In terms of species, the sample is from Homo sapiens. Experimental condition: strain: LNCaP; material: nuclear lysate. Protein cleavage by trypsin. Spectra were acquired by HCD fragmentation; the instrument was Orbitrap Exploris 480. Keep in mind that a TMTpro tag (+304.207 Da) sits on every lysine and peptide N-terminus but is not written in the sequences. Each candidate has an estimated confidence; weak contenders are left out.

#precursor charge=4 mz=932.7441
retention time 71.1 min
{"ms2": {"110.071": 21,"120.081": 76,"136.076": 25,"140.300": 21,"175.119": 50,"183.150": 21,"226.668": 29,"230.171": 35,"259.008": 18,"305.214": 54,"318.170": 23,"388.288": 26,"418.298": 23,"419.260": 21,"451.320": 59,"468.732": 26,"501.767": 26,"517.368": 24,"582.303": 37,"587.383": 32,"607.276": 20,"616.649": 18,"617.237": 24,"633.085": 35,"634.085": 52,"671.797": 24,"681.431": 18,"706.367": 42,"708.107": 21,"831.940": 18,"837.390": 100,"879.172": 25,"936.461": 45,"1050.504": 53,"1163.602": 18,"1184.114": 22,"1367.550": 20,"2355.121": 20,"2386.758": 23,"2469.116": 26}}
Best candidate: NTDSDVNLVVPLEVIKGDHEFTDYMIR [good]
Modified residues: only the fixed ones
Molecular formula: C153[13C]14H265N37[15N]4O52S
Mass error: +1.3 ppm
Share of listed intensity explained: 41%
Backbone bonds with an ion: 8 of 26
Source protein: Cap-specific mRNA (nucleoside-2'-O-)-methyltransferase 1 (CMTR1, Q8N1G2)
Protein positions: 472-498
Taxon: Homo sapiens
Stretches of unproven order: T2-D5, P11-D23, Y24-I26
Peak labels:
837.390 → b5
120.081 → imm F
305.214 → cleaved tag
1050.504 → b7
175.119 → y1
936.461 → b6
582.303 → y4
136.076 → imm Y
1184.114 → y17++
110.071 → imm H
419.260 → b1
1163.602 → b8